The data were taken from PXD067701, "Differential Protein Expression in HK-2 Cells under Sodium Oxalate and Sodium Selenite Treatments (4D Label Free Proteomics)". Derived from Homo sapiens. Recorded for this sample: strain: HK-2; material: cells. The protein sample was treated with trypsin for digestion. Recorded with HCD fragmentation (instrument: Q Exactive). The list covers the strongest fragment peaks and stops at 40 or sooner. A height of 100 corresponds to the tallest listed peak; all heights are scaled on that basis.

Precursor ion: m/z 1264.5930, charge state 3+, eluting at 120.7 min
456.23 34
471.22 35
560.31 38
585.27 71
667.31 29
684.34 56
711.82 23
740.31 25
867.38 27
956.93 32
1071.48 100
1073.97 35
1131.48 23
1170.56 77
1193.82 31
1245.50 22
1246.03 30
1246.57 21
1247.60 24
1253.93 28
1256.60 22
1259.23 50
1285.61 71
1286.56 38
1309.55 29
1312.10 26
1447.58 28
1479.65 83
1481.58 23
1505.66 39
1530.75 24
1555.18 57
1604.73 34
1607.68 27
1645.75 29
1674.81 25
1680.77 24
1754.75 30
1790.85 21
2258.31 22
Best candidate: NVNQEVVDFEKLDDYASAFQGHDVGFC(cam)C(cam)LGTTR
Confidence: highly likely
Modified residues: carbamidomethylation on C27 and carbamidomethylation on C28
Elemental formula: C163H243N45O56S2
Mass error: +15.3 ppm
Share of listed intensity explained: 57%
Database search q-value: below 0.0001
Protein: Protein HTATIP2 (HTATIP2, Q9BUP3)
Residues: 64-96
Species: Homo sapiens
Peaks accounted for: [(456.23, "b4"), (471.22, "int(VNQE)"), (585.27, "b5"), (667.31, "b6-17"), (684.34, "b6"), (711.82, "y12^2"), (867.38, "y7"), (956.93, "y17^2"), (1071.48, "y9"), (1073.97, "y19^2"), (1131.48, "y20^2"), (1170.56, "y10"), (1285.61, "b11-17"), (1479.65, "y13"), (1530.75, "b13"), (1607.68, "y14"), (1645.75, "b14"), (1754.75, "y15"), (1790.85, "b15-18")]